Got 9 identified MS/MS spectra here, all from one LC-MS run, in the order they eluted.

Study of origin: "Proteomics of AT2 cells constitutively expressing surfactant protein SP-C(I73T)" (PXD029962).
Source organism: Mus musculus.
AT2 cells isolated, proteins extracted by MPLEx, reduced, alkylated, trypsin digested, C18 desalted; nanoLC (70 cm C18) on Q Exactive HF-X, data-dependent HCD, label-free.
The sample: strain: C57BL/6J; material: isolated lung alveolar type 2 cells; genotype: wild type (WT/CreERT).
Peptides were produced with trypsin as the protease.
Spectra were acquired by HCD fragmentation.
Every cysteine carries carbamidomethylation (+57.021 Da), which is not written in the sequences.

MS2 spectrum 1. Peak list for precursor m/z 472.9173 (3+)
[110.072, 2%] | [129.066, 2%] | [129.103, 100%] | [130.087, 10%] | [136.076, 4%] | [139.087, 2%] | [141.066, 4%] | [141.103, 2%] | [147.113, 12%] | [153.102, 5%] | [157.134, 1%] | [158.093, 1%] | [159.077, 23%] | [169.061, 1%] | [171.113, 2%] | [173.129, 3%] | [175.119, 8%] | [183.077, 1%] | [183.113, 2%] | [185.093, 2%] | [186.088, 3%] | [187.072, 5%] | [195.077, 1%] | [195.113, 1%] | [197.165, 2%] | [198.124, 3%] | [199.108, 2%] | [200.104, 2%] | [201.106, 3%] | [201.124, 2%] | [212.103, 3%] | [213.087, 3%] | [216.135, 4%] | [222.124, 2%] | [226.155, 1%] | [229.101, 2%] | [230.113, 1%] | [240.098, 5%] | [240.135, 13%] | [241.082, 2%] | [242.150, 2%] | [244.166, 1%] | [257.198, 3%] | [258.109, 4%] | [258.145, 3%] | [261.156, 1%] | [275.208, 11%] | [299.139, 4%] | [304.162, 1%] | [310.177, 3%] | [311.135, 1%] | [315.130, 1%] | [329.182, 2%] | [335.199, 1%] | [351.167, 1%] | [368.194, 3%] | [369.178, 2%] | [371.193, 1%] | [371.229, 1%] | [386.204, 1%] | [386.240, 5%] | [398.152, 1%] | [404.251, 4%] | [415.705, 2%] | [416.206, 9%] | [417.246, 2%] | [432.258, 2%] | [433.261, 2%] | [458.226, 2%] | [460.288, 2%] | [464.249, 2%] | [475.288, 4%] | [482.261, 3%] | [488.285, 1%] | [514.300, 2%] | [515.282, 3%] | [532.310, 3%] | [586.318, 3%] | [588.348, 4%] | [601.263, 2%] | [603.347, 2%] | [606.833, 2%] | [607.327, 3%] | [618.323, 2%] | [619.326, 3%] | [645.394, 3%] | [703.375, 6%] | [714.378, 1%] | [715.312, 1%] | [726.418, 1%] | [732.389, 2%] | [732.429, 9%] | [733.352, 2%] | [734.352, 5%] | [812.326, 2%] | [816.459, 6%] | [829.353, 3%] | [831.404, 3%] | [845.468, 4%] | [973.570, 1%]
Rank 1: DAQEKLEQAEKK (0.99)
Assigned peaks: y1-H2O (129.103) | y1-NH3 (130.087) | y1 (147.113) | a2 (159.077) | b2-H2O (169.061) | b2 (187.072) | y2-H2O (257.198) | y2 (275.208) | b3 (315.130) | int AEK (329.182) | int QEK-H2O (368.194) | int LEQ (371.193) | int EKL (371.229) | int QEK (386.204) | y3-H2O (386.240) | y3 (404.251) | y4 (475.288) | y5-NH3 (586.318) | y5 (603.347) | y10-H2O²⁺ (606.833) | y10-NH3²⁺ (607.327) | y6-H2O (714.378) | y6 (732.389) | y7 (845.468) | y8 (973.570)

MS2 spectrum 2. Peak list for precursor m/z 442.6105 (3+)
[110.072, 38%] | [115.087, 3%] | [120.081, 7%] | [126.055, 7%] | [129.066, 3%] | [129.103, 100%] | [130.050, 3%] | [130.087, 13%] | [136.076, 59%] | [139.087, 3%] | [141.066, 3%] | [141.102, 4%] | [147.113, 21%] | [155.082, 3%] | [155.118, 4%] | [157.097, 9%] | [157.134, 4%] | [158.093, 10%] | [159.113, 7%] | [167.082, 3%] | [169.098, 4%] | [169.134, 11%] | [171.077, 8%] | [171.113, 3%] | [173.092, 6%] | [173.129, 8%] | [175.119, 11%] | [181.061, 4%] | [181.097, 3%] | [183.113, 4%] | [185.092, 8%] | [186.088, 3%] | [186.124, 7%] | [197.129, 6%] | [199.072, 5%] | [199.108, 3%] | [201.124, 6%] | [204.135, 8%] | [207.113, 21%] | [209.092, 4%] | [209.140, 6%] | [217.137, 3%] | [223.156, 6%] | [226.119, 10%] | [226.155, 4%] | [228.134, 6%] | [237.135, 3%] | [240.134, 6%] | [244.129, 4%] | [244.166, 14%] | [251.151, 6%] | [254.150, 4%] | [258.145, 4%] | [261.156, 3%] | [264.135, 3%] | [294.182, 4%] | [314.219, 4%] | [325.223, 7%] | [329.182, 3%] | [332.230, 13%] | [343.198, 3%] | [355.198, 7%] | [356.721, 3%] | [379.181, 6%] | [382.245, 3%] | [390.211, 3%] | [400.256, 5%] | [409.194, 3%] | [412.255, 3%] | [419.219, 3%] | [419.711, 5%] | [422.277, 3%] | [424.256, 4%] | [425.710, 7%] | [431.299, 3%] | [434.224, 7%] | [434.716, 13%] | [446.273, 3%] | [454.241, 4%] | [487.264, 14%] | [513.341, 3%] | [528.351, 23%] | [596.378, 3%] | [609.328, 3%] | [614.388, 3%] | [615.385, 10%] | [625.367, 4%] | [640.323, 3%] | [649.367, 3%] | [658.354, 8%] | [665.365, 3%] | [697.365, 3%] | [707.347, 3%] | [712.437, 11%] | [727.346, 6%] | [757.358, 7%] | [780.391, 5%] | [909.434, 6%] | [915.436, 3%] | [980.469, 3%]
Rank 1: LKATVTPSPVKGK (0.90)
Assigned peaks: y1-H2O (129.103) | y1-NH3 (130.087) | y1 (147.113) | y2-H2O (186.124) | y2 (204.135) | y3-H2O (314.219) | y3 (332.230) | y7²⁺ (356.721) | y4 (431.299) | b5 (513.341) | y5 (528.351) | b6-H2O (596.378) | b6 (614.388) | y6 (615.385) | y7 (712.437)
Probable second peptide in the scan: AYNAEDNEKFK (3+, m/z 443.54): y2 (294.182) | y3 (422.277) | y5 (665.365) | y6 (780.391) | y7 (909.434) | y8 (980.469)

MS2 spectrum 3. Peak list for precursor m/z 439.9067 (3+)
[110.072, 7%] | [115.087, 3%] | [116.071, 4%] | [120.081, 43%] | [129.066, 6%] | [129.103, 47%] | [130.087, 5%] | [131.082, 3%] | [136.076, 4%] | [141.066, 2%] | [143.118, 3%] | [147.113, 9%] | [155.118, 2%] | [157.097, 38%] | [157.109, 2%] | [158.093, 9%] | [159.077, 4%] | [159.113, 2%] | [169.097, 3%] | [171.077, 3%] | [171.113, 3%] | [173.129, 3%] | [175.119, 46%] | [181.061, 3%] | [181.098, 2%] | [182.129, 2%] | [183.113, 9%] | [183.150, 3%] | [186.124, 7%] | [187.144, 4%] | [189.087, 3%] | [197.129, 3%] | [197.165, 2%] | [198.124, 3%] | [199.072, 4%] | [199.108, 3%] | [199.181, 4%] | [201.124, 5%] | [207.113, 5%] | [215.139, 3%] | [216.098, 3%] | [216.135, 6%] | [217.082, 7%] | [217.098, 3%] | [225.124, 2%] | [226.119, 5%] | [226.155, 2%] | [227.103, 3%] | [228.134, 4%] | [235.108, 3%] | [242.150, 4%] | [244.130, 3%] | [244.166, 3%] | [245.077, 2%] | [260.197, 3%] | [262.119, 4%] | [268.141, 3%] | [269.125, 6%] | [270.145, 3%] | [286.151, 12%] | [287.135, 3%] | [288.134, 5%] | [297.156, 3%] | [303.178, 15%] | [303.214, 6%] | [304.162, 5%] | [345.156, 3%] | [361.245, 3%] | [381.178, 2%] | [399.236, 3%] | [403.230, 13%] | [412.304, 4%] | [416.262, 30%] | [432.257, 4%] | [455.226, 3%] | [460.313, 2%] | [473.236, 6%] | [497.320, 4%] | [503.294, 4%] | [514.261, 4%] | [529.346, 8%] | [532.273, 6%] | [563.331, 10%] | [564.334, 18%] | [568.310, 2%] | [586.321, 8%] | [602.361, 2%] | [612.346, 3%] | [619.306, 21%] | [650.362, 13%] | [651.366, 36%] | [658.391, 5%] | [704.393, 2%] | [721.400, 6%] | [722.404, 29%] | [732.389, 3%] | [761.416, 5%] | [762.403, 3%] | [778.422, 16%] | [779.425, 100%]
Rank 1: GASKEILSEVER (0.99)
Assigned peaks: b2 (129.066) | y1-H2O (157.109) | y1-NH3 (158.093) | y1 (175.119) | b3 (216.098) | y2-H2O (286.151) | y2-NH3 (287.135) | y2 (304.162) | y3 (403.230) | b5-H2O (455.226) | b5 (473.236) | y4-H2O (514.261) | y4 (532.273) | b6-H2O (568.310) | b6 (586.321) | y5 (619.306) | y6 (732.389)
Probable second peptide in the scan: VGASFLQR (2+, m/z 439.25): b2 (157.097) | b3 (228.134) | y2 (303.178) | y3 (416.262) | y4 (563.331) | y5 (650.362) | y6 (721.400) | y7 (778.422)

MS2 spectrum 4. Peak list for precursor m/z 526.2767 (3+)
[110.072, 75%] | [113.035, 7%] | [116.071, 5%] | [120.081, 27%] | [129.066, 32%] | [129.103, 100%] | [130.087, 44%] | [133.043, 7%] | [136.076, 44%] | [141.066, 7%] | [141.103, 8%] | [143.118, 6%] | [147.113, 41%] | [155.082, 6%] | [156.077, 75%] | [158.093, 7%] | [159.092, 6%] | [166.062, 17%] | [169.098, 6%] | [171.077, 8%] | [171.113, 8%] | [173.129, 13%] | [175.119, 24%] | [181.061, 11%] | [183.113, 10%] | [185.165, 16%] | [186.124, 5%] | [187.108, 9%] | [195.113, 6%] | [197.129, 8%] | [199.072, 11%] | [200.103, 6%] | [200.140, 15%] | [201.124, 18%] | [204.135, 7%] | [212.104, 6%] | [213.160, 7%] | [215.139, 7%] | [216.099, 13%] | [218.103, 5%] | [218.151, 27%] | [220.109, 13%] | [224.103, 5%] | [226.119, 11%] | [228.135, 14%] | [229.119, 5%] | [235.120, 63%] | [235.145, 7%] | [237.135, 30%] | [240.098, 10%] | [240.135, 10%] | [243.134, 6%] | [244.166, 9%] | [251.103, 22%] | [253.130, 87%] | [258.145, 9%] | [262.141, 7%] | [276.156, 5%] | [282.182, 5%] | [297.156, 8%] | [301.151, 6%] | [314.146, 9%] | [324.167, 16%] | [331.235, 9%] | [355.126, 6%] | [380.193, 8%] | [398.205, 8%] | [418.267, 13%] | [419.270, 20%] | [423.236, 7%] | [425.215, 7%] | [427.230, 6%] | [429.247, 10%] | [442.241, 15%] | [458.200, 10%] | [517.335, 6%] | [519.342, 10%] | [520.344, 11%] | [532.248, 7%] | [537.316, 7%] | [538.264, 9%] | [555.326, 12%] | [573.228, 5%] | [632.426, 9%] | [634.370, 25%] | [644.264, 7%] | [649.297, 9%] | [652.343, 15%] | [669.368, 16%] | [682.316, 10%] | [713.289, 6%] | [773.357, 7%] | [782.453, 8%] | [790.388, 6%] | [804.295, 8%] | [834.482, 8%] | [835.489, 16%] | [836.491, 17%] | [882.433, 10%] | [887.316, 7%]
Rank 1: KNAQLNIEQDVAPH (0.99)
Assigned peaks: imm H (110.072) | y1 (156.077) | b2-NH3 (226.119) | y2-H2O (235.120) | y2 (253.130) | b3-NH3 (297.156) | int NAQ (314.146) | y3 (324.167) | y4 (423.236) | b4-NH3 (425.215) | int NAQL (427.230) | b4 (442.241) | b5-H2O (537.316) | y5 (538.264) | b5 (555.326) | y6-NH3 (649.297) | b6-NH3 (652.343) | b6 (669.368) | b7 (782.453)

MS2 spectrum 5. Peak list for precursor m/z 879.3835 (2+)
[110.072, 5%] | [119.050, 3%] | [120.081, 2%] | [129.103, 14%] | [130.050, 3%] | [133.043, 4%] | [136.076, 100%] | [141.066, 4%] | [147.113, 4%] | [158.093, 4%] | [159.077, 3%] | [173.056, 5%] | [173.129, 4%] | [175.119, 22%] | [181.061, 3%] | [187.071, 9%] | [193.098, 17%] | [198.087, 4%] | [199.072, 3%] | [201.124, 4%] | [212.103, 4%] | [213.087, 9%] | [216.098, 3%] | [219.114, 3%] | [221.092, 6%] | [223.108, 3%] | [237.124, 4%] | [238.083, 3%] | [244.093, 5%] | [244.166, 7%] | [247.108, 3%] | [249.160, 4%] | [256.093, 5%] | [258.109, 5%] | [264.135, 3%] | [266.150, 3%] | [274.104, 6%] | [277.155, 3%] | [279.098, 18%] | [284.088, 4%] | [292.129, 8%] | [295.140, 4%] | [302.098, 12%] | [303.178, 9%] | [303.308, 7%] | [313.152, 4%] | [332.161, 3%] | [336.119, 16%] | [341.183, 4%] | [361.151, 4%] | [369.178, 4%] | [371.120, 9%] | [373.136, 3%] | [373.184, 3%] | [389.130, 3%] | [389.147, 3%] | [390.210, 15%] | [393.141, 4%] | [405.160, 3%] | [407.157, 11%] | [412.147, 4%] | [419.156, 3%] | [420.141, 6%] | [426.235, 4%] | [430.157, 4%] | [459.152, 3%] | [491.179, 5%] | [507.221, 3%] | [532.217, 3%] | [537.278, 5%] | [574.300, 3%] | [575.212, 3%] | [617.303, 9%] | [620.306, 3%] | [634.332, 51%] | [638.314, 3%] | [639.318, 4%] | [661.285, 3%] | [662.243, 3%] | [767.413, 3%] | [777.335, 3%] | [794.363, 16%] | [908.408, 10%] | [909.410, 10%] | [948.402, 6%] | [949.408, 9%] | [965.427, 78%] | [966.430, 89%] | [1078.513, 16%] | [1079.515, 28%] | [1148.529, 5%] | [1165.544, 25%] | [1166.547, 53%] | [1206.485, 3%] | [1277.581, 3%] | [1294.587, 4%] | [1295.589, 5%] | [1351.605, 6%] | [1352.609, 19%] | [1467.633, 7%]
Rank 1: AGYDGESIGNCPFSQR (0.99)
Assigned peaks: imm F (120.081) | imm C(cam) (133.043) | imm Y (136.076) | y1-NH3 (158.093) | int GE-CO (159.077) | int DG (173.056) | int SI-CO (173.129) | y1 (175.119) | int GE (187.071) | int GY-CO (193.098) | int SQ-H2O (198.087) | int SI (201.124) | int SQ (216.098) | int GY (221.092) | int GES-H2O (256.093) | a3 (264.135) | int GES (274.104) | int YD (279.098) | int DGE-H2O (284.088) | b3 (292.129) | int DGE (302.098) | y2 (303.178) | int PFS (332.161) | int GYD (336.119) | y3-NH3 (373.184) | int DGES (389.130) | b4-H2O (389.147) | y3 (390.210) | int GYDG (393.141) | int CPF (405.160) | b4 (407.157) | y4 (537.278) | b6-H2O (575.212) | y5-NH3 (617.303) | y5 (634.332) | b7-H2O (662.243) | y6-NH3 (777.335) | y6 (794.363) | y7 (908.408) | y7 iso1 (909.410) | y8-NH3 (948.402) | y8 (965.427) | y8 iso1 (966.430) | y9 (1078.513) | y10 (1165.544) | y11 (1294.587) | y11 iso1 (1295.589) | y12 (1351.605)

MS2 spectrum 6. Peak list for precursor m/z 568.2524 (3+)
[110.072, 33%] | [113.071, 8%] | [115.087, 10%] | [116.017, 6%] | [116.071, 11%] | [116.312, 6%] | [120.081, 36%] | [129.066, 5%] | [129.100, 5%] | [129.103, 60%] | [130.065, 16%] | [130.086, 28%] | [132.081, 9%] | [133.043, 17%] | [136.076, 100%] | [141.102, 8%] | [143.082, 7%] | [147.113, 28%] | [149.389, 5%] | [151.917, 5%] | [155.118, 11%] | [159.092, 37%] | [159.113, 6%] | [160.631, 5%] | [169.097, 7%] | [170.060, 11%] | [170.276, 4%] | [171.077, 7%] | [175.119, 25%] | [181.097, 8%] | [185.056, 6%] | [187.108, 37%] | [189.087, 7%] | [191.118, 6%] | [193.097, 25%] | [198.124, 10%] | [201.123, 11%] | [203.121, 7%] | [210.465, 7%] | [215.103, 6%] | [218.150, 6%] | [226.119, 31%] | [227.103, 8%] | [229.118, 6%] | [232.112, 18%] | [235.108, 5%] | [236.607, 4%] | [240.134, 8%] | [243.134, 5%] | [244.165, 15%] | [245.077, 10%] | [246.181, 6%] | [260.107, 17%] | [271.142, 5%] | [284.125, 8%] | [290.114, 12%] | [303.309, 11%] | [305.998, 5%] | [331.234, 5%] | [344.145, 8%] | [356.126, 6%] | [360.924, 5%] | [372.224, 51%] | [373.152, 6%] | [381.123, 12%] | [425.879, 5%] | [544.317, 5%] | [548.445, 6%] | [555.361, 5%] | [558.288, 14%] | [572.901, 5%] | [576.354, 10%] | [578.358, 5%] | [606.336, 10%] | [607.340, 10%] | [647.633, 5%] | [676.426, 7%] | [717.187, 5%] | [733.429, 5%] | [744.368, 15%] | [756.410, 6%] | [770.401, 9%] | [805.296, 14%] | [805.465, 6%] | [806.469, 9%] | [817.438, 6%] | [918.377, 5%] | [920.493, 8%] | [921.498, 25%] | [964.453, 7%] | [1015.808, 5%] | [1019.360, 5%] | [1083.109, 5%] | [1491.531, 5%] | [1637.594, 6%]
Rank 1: GYCVMQGYWGEPQK (0.90)
Assigned peaks: y1-H2O (129.103) | y1-NH3 (130.086) | imm C(cam) (133.043) | imm Y (136.076) | y1 (147.113) | imm W (159.092) | a2 (193.097) | int GEP (284.125) | y3 (372.224) | int WGE (373.152) | b3 (381.123) | y5 (558.288) | y6 (744.368) | y8 (964.453)

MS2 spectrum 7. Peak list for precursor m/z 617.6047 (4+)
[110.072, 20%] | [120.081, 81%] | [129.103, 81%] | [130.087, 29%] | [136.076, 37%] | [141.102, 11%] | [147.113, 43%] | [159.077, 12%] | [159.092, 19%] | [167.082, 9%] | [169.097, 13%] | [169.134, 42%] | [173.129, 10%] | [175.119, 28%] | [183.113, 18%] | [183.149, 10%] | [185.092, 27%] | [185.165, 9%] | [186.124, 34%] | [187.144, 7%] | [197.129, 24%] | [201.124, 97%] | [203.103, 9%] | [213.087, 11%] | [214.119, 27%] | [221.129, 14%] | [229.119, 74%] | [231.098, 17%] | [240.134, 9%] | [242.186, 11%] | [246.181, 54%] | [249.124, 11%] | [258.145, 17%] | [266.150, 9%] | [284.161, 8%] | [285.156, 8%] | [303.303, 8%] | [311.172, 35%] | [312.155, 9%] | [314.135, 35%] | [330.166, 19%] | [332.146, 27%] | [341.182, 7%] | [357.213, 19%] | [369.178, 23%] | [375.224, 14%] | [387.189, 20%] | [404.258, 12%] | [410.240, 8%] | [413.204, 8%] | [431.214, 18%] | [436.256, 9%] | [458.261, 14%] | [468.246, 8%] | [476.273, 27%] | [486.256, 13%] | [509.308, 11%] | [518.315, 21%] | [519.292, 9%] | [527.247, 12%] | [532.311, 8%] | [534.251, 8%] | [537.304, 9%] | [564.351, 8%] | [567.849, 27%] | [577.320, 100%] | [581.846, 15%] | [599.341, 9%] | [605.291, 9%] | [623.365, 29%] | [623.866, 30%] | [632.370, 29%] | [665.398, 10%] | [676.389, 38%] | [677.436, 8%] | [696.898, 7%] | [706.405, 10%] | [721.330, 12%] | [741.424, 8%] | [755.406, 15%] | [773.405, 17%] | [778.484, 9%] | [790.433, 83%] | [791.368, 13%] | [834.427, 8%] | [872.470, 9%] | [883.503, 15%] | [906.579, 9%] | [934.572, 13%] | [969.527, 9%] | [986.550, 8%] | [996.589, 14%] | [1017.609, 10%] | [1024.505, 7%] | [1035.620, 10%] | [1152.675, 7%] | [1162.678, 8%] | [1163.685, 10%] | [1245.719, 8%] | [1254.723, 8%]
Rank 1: VETGVLKPGMVVTVAPVNVTTEVK (0.99)
Assigned peaks: y1-H2O (129.103) | y1-NH3 (130.087) | y1 (147.113) | a2 (201.124) | b2 (229.119) | int TGV-H2O (240.134) | y2 (246.181) | int TGV (258.145) | int PVN (311.172) | b3-H2O (312.155) | int TTE-H2O (314.135) | b3 (330.166) | int TTE (332.146) | y3-H2O (357.213) | b4-H2O (369.178) | y3 (375.224) | b4 (387.189) | int PVNV (410.240) | int VTTE (431.214) | y4-H2O (458.261) | b5-H2O (468.246) | y4 (476.273) | b5 (486.256) | y5 (577.320) | b6 (599.341) | y6 (676.389) | b14-H2O²⁺ (696.898) | b15²⁺ (741.424) | y7-NH3 (773.405) | y7 (790.433) | y8-NH3 (872.470) | y9-NH3 (969.527) | y9 (986.550)

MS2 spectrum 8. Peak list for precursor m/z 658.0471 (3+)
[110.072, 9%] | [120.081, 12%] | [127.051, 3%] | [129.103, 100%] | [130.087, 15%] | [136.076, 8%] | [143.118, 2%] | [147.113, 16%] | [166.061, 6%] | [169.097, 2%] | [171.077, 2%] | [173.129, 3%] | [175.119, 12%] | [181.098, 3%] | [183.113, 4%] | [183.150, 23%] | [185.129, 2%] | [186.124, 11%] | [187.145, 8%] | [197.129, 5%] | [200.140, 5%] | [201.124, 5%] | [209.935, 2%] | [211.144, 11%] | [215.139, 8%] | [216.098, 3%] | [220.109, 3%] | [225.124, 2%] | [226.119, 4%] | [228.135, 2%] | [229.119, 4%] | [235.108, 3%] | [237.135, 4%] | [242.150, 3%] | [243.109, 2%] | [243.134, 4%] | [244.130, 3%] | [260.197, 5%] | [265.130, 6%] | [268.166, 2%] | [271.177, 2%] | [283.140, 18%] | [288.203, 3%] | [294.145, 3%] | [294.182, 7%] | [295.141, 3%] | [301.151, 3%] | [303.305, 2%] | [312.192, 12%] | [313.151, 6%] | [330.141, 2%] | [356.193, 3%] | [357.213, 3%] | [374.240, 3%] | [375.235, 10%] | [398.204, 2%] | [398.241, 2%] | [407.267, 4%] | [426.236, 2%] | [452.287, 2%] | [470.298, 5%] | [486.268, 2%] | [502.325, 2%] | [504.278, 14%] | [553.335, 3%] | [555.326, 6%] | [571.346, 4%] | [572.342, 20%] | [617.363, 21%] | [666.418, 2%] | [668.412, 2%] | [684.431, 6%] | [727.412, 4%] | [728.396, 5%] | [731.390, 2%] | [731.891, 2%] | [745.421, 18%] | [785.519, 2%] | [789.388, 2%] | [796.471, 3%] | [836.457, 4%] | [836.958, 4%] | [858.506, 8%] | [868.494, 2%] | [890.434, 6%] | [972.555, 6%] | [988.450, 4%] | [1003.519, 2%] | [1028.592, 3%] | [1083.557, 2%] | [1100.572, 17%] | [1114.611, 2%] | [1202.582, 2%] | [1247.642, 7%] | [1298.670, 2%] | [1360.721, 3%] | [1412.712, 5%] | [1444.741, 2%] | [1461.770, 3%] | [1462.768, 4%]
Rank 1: LDKLTITSQNLQLESLR (0.90)
Assigned peaks: y1 (175.119) | a2 (201.124) | b2 (229.119) | y4-NH3²⁺ (244.130) | y2-NH3 (271.177) | y2 (288.203) | int SQN (330.141) | int QNL (356.193) | b3 (357.213) | y3 (375.235) | b4-H2O (452.287) | b4 (470.298) | y4-H2O (486.268) | y4 (504.278) | b5-H2O (553.335) | b5 (571.346) | y5 (617.363) | b6-H2O (666.418) | b6 (684.431) | y6-H2O (727.412) | y6-NH3 (728.396) | y6 (745.421) | y7 (858.506) | y8 (972.555) | b10 (1114.611)

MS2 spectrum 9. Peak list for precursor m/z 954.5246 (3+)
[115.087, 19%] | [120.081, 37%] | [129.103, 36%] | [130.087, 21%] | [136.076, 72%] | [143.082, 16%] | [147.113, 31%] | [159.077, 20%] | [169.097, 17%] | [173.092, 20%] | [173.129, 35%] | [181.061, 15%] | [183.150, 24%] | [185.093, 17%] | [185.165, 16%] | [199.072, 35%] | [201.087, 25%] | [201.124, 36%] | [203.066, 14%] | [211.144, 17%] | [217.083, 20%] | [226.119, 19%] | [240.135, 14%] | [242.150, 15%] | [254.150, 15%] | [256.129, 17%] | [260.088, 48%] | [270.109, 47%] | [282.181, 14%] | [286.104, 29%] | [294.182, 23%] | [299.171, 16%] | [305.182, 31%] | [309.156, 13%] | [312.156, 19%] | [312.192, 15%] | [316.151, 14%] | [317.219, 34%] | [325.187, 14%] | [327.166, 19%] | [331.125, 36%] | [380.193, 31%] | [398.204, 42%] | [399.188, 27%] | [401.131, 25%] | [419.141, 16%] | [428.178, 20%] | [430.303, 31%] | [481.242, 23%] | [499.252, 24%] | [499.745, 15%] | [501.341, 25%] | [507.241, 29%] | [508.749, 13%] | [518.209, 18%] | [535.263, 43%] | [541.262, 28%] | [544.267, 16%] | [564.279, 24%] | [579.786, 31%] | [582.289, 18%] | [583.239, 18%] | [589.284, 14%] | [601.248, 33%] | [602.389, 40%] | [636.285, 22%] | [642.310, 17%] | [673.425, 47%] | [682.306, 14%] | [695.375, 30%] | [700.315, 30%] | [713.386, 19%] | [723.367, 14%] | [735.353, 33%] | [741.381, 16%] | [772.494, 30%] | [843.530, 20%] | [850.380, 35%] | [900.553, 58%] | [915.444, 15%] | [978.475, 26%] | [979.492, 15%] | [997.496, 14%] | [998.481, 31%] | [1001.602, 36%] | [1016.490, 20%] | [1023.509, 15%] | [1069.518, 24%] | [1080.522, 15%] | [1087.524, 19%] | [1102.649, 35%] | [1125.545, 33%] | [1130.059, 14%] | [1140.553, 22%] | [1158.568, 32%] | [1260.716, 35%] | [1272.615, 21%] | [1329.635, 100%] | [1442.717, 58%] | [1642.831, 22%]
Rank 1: SGDAPITVQQLGTAYVSATTGAVATALGLK (0.90)
Assigned peaks: y1-H2O (129.103) | y1-NH3 (130.087) | imm Y (136.076) | y1 (147.113) | int AVA (242.150) | b3 (260.088) | int API (282.181) | int PIT-H2O (294.182) | int QLG (299.171) | int PIT (312.192) | y3 (317.219) | b4 (331.125) | b5 (428.178) | y4 (430.303) | y5 (501.341) | b6 (541.262) | y6 (602.389) | b7 (642.310) | y7 (673.425) | b8-H2O (723.367) | b8 (741.381) | y8 (772.494) | y9 (843.530) | y10 (900.553) | b10-H2O (979.492) | b10 (997.496) | y11 (1001.602) | y12 (1102.649) | y14 (1260.716)
Probable second peptide in the scan: TGPAATTLSDTAAAESLVDSSEVTVIGFFKDVESDSAK (4+, m/z 954.98): b2 (159.077) | b3 (256.129) | y3 (305.182) | b4 (327.166) | b5 (398.204) | b6 (499.252) | y5 (507.241) | y6 (636.285) | b8 (713.386) | y7 (735.353) | y8 (850.380) | b10 (915.444) | y9 (978.475) | b11 (1016.490) | b12 (1087.524) | y10 (1125.545) | b13 (1158.568) | y11 (1272.615) | y12 (1329.635) | y13 (1442.717) | y15 (1642.831)